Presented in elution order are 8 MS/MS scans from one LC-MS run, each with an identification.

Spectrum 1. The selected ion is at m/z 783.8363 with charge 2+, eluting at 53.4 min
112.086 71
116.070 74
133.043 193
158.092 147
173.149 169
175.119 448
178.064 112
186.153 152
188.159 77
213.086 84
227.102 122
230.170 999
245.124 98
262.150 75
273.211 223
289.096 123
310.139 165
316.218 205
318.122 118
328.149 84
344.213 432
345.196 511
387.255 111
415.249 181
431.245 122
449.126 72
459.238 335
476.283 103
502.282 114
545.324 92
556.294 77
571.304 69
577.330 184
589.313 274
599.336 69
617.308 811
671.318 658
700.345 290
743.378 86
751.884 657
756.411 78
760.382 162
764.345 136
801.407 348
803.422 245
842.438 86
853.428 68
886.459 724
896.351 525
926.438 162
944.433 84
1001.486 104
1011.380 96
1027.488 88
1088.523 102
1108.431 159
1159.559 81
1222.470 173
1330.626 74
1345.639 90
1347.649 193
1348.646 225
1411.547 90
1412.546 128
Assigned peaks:
175.119	y1
896.351	y6
1011.380	y7
1108.431	y8
1222.470	y9
345.196	b1
459.238	b2
556.294	b3
671.318	b4
944.433	b6
158.092	y1-NH3
318.122	y2-NH3
431.245	a2
449.126	internal C(+57.02)QC(+57.02)
112.086	imm(R-NH3)
133.043	imm(C(cam))
230.170	cleaved tag
First choice: (+229.16)-DNPDLC(+57.02)QC(+57.02)C(+57.02)R, 99%
Apparently also in the isolation window: (+229.16)-NASDM(+15.99)PETITSR (2+), giving y2 262.150, b2 415.249, y4 476.283, b3 502.282, y5 577.330, b4 617.308, b5 764.345, y7 803.422

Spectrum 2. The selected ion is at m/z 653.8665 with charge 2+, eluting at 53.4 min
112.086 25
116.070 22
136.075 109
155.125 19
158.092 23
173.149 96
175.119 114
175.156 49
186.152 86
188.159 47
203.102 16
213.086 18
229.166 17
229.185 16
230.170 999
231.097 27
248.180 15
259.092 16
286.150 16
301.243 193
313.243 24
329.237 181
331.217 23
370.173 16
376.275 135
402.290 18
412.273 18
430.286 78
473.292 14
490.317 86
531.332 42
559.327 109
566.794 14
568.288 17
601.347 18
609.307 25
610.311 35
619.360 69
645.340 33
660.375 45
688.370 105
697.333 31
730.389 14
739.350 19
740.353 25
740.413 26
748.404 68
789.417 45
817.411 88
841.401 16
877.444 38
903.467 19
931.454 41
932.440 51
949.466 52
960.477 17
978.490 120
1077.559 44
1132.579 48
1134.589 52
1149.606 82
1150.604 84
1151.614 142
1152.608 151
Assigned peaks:
376.275	y1
490.317	y2
619.360	y3
748.404	y4
877.444	y5
978.490	y6
329.237	b1
430.286	b2
559.327	b3
688.370	b4
817.411	b5
931.454	b6
473.292	y2-NH3
601.347	y3-H2O
730.389	y4-H2O
960.477	y6-H2O
412.273	b2-H2O
301.243	a1
402.290	a2
531.332	a3
660.375	a4
789.417	a5
230.170	cleaved tag
First choice: (+229.16)-VTEEENK(+229.16), 99%

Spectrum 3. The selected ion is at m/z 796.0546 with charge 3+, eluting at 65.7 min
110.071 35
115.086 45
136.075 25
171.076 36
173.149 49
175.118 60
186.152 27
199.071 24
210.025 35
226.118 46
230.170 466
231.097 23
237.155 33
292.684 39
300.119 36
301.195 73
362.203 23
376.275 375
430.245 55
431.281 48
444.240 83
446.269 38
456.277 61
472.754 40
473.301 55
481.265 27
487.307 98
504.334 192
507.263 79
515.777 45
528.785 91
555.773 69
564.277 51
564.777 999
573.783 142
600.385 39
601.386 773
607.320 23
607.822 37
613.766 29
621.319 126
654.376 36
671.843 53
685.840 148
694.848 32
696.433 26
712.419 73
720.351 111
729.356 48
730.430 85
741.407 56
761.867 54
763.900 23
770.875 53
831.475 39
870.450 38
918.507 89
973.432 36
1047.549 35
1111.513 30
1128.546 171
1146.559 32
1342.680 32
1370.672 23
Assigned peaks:
376.275	y1
504.334	y2
601.386	y3
301.195	y3²⁺
730.430	y4
831.475	y5
918.507	y6
1047.549	y7
473.301	b2
237.155	b2²⁺
444.240	b6²⁺
472.754	b7²⁺
613.766	b9²⁺
487.307	y2-NH3
292.684	y3-NH3²⁺
712.419	y4-H2O
456.277	b2-NH3
654.376	b4-NH3
741.407	b5-NH3
870.450	b6-NH3
507.263	b8-H3PO4²⁺
1128.546	b9-H3PO4
564.777	b9-H3PO4²⁺
621.319	b10-H3PO4²⁺
1370.672	b11-H3PO4
685.840	b11-H3PO4²⁺
729.356	b12-H3PO4²⁺
226.118	internal PQ
231.097	internal TE
230.170	cleaved tag
First choice: (+229.16)-SRPTSEGS(+79.97)DIESTEPQK(+229.16), 99%

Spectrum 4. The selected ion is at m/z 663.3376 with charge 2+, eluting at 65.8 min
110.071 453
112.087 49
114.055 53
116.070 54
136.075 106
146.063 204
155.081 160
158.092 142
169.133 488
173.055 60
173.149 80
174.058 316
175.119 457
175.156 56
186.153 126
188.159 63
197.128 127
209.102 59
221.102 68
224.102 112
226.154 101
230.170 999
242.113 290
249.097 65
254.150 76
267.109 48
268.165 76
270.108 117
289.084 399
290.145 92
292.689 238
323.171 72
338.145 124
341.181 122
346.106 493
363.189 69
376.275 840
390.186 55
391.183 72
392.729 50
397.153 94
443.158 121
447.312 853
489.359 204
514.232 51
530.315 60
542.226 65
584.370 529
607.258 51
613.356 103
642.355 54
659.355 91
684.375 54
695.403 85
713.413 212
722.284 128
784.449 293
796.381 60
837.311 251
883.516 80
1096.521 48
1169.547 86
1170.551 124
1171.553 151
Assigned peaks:
376.275	y1
447.312	y2
584.370	y3
713.413	y4
784.449	y5
392.729	y5²⁺
883.516	y6
174.058	b1
289.084	b2
346.106	b3
443.158	b4
542.226	b5
695.403	y4-H2O
146.063	a1
514.232	a5
155.081	internal GP
169.133	internal PV-CO
173.055	internal DG
197.128	internal PV
209.102	internal HA
249.097	internal EH-H2O
254.150	internal GPV
267.109	internal EH
268.165	internal PVA
270.108	internal DGP
338.145	internal AEH
110.071	imm(H)
230.170	cleaved tag
First choice: (+42.01)-MDGPVAEHAK(+229.16), 99%

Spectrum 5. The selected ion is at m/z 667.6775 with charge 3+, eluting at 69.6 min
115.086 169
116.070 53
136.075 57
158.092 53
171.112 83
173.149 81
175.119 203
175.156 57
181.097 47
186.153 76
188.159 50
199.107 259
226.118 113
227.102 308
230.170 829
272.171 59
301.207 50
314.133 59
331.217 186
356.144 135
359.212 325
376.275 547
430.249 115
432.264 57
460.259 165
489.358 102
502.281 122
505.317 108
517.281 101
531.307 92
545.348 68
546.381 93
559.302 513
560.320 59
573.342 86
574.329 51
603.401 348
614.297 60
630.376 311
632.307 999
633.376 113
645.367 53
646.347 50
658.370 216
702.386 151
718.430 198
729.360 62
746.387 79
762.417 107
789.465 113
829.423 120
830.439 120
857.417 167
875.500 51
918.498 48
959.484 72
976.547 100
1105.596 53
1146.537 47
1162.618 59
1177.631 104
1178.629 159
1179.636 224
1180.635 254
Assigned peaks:
376.275	y1
489.358	y2
546.381	y3
603.401	y4
718.430	y5
789.465	y6
359.212	b1
430.249	b2
517.281	b3
632.307	b4
729.360	b5
857.417	b6
614.297	b4-H2O
331.217	a1
829.423	a6
356.144	internal PEE
230.170	cleaved tag
First choice: (+229.16)-EASDPQPEEADGGLK(+229.16), 99%
Apparently also in the isolation window: (+229.16)-ETIEQEK(+229.16) (2+), giving b2 460.259, y2 505.317, b3 573.342, y3 633.376, b4 702.386, y4 762.417, b5 830.439, y5 875.500, b6 959.484, y6 976.547

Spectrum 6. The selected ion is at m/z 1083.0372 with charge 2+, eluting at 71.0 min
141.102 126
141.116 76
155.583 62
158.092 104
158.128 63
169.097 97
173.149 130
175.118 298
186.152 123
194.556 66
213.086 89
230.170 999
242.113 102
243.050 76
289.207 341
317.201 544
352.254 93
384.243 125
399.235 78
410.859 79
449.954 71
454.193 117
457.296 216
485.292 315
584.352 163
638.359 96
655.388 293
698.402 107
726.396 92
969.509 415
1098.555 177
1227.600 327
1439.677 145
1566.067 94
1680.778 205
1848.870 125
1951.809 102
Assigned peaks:
175.118	y1
584.352	y6
655.388	y7
969.509	y11
1098.555	y12
1227.600	y13
1439.677	y15
1680.778	y18
1848.870	y20
317.201	b1
485.292	b3
726.396	b6
158.092	y1-NH3
399.235	y4-NH3
638.359	y7-NH3
289.207	a1
457.296	a3
698.402	a6
141.102	internal PA-CO
169.097	internal PA
213.086	internal PD
242.113	internal PGS
454.193	internal PGSPD
230.170	cleaved tag
First choice: (+229.16)-SPAPGSPDEEGGAEAPAAGIR, 90%

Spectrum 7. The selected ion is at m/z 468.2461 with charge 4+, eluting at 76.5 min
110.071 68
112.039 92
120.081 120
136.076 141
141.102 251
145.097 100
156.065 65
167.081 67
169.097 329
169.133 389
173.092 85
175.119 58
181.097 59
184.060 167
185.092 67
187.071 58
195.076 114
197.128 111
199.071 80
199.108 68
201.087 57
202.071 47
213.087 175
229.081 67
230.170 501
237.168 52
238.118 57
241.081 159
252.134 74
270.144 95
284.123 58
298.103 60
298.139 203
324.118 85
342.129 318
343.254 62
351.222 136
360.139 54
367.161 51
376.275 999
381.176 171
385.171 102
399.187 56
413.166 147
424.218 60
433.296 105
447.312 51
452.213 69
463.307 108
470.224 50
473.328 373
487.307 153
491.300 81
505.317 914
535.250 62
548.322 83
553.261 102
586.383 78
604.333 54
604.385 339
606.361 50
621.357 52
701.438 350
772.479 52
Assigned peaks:
376.275	y1
505.317	y2
604.385	y3
701.438	y4
351.222	y4²⁺
772.479	y5
360.139	b3
487.307	y2-H2O
241.081	b2-H2O
342.129	b3-H2O
413.166	b4-H2O
252.134	internal TAP-H2O
270.144	internal TAP
298.139	internal PAE
399.187	internal ETAP
470.224	internal PAETA
230.170	cleaved tag
First choice: (+42.01)-SETAPAETATPAPVEK(+229.16), 90%

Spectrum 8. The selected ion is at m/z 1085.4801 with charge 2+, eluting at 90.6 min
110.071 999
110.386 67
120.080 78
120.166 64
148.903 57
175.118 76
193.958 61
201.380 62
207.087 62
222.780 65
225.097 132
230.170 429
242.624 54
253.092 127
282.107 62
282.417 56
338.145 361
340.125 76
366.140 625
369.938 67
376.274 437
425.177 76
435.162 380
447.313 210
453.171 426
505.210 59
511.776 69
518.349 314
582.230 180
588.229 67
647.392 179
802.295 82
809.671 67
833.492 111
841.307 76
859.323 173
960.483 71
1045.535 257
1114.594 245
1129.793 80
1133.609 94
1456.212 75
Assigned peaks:
376.274	y1
447.313	y2
518.349	y3
647.392	y4
833.492	y6
366.140	b3
453.171	b4
802.295	b7
859.323	b8
1114.594	y9-H3PO4
435.162	b4-H2O
582.230	b5-H2O
841.307	b8-H2O
338.145	a3
425.177	a4
207.087	internal HS-H2O
225.097	internal HS
253.092	internal DH
340.125	internal DHS
110.071	imm(H)
120.080	imm(F)
230.170	cleaved tag
First choice: (+42.01)-ADHSFSDGVPS(+79.97)DSVEAAK(+229.16), 95%; else (+42.01)-ADHSFSDGVPSDS(+79.97)VEAAK(+229.16), 5%

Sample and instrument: Species: Homo sapiens. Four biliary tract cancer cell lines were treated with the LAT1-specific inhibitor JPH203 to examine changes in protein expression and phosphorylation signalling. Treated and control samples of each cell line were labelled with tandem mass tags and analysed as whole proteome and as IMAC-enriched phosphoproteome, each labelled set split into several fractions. Sample conditions: strain: KKU-055; material: biliary tract cancer cells; extract: whole proteome. The proteins were cleaved with trypsin. Run on Q Exactive.